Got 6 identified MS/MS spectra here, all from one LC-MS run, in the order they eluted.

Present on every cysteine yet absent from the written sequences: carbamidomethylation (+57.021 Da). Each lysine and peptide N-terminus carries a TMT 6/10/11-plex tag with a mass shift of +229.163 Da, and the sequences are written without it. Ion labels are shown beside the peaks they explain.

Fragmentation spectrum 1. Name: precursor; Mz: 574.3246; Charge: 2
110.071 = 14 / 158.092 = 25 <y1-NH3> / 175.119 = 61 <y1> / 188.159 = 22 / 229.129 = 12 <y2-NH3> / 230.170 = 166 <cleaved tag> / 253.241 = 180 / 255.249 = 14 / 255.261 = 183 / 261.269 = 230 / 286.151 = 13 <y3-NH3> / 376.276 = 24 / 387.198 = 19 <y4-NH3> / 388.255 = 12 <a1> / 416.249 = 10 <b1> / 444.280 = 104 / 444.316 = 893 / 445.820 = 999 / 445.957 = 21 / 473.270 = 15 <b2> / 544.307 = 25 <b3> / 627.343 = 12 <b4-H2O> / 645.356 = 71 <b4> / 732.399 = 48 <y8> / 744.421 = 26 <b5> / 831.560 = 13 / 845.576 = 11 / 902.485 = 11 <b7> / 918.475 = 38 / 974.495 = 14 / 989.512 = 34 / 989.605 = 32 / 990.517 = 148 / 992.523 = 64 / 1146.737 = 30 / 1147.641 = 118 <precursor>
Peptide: WGATVTGAR (prob. 90%)
Formula: C48[13C]4H83N14[15N]O14

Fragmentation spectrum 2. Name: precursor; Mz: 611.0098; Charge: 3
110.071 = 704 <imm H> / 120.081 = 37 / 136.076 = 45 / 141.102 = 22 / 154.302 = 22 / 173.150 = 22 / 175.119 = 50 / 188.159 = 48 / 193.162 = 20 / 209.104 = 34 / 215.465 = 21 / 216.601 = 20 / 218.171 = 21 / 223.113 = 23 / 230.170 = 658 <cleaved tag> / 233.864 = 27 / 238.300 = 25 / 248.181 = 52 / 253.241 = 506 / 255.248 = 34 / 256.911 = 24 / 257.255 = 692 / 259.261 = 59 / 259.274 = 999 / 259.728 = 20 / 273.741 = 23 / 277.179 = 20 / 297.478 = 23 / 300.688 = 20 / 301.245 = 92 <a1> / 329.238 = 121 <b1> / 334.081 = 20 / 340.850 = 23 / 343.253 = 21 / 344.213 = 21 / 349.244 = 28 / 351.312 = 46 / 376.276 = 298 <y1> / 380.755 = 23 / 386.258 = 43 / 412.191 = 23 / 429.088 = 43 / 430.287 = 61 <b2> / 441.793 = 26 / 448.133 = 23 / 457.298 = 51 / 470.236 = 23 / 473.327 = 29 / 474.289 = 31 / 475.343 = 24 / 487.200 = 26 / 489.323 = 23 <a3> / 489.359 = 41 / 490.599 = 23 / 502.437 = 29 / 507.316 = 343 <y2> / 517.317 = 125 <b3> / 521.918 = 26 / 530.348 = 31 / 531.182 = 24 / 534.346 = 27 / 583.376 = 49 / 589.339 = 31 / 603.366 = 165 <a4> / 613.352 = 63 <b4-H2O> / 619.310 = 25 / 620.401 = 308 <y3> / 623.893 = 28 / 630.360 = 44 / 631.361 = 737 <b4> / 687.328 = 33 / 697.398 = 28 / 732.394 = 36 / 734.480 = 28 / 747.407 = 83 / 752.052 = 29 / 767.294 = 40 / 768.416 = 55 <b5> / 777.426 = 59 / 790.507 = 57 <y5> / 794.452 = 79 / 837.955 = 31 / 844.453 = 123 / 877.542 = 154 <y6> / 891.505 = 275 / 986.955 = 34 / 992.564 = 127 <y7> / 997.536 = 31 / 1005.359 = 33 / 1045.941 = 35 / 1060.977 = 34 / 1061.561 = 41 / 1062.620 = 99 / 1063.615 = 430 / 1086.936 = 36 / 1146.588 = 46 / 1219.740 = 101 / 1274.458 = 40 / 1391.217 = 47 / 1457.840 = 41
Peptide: VTSNHADSGIIMK (prob. 99%)
Formula: C73[13C]8H137N19[15N]2O24S

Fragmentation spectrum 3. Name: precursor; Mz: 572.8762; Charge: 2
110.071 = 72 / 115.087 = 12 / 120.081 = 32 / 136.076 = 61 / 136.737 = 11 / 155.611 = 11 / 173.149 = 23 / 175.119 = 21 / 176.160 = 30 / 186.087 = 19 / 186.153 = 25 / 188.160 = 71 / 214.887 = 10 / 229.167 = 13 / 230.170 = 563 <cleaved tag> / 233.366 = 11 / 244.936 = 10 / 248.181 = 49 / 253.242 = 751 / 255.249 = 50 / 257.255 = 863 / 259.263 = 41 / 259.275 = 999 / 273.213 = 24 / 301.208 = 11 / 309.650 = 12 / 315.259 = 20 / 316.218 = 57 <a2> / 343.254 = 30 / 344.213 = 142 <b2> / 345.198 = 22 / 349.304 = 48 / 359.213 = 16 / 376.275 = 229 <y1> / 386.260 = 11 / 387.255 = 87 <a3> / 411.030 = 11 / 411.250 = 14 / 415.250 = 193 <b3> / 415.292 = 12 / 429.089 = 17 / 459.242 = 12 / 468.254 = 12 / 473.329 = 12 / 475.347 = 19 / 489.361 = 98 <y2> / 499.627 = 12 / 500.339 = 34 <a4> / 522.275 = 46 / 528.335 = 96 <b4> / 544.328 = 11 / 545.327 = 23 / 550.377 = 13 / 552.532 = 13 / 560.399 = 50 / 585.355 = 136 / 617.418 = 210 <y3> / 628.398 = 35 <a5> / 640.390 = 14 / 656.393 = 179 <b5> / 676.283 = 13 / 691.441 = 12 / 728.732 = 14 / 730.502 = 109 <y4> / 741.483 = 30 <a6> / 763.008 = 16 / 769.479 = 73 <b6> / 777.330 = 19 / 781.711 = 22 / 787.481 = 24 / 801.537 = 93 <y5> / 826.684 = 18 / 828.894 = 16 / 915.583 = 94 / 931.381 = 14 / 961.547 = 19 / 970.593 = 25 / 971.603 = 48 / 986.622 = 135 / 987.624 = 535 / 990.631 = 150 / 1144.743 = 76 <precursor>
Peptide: GGAIQIK (prob. 90%)
Formula: C46[13C]8H95N11[15N]2O13

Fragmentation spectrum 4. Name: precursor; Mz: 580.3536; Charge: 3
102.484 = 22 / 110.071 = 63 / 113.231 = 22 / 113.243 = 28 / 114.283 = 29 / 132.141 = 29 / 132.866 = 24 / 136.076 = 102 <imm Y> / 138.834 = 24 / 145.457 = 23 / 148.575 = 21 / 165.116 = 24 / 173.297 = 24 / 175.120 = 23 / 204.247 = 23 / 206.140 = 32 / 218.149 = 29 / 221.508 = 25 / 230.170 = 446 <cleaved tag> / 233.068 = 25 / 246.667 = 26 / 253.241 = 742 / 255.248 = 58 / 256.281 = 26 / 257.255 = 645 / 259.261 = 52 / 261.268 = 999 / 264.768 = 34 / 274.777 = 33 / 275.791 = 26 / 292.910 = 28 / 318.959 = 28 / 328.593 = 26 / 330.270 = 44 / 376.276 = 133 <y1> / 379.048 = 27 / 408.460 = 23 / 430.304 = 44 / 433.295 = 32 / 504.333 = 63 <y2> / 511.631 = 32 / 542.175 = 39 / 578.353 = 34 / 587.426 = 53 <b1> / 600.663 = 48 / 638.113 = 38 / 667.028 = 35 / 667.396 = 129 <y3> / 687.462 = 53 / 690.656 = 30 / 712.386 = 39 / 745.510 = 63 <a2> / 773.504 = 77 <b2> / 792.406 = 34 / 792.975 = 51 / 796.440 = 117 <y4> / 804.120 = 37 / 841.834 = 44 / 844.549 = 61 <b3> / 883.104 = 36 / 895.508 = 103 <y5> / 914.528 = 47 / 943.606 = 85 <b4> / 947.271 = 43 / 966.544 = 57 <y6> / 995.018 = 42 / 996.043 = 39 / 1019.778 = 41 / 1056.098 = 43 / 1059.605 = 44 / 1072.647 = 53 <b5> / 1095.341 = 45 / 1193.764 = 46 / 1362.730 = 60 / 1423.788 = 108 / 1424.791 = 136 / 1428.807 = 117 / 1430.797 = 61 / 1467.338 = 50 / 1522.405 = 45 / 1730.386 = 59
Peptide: KWAVEYQK (prob. 99%)
Formula: C74[13C]12H134N15[15N]3O19

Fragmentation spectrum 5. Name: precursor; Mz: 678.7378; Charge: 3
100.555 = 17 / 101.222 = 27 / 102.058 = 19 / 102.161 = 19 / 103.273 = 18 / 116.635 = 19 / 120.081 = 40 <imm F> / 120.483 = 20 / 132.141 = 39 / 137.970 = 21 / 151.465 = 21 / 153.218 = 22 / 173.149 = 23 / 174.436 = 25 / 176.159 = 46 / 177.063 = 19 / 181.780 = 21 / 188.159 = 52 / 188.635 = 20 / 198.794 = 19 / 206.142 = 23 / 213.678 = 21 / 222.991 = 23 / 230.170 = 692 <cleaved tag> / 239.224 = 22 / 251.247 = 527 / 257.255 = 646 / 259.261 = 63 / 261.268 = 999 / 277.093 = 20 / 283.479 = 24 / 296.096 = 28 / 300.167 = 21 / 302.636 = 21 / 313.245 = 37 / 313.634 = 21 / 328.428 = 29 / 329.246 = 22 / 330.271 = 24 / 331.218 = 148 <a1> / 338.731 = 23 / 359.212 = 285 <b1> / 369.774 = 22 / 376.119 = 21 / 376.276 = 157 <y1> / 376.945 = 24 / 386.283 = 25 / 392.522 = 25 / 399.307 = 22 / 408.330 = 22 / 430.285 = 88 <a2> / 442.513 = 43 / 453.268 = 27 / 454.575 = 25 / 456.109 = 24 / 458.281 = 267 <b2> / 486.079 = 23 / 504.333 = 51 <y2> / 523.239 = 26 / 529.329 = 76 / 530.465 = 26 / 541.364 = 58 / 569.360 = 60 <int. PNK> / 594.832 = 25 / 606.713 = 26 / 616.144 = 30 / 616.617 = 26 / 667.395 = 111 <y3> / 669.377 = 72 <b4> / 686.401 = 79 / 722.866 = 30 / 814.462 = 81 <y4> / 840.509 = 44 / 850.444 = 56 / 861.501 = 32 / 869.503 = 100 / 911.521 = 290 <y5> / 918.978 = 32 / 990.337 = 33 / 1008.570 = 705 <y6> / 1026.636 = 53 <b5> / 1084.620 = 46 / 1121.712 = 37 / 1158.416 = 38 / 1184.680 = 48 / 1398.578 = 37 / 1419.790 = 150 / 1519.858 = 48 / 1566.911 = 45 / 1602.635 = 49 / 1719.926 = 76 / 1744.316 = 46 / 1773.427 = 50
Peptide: EVPNKPPFYQK (prob. 99%)
Formula: C88[13C]12H155N18[15N]3O23

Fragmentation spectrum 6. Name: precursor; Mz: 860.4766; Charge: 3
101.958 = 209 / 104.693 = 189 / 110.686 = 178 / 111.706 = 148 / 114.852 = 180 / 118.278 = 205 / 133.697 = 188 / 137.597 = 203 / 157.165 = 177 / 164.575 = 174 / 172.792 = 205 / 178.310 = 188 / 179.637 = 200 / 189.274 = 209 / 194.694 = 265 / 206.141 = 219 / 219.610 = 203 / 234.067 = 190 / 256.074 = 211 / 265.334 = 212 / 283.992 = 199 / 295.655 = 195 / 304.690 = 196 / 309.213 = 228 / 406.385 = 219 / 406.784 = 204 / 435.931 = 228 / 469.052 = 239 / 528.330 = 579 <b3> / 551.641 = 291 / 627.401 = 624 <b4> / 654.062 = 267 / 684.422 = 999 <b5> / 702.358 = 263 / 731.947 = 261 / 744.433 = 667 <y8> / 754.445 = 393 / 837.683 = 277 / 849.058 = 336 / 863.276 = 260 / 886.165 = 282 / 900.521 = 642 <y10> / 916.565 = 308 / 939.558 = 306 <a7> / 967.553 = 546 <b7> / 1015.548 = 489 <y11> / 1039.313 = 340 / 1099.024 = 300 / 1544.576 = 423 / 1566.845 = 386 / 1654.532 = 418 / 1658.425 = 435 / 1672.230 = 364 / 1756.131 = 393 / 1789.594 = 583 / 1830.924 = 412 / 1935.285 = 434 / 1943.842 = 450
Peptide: ANIVGPWIENQLDGVASIGVAAR (prob. 90%)
Formula: C112[13C]4H188N31[15N]O34

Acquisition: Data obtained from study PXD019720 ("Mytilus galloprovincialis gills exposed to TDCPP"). The specimen is from Mytilus galloprovincialis. Sample conditions: run type: fraction series; material: gills; mixed conditions: control, solvent control (acetone) and TDCPP 10 µg/L at 7 and 28 days; extract: high pH reversed-phase peptide fraction; fraction: fraction 7. Proteins were cut into peptides with trypsin. The peptides were measured on LTQ Orbitrap Elite.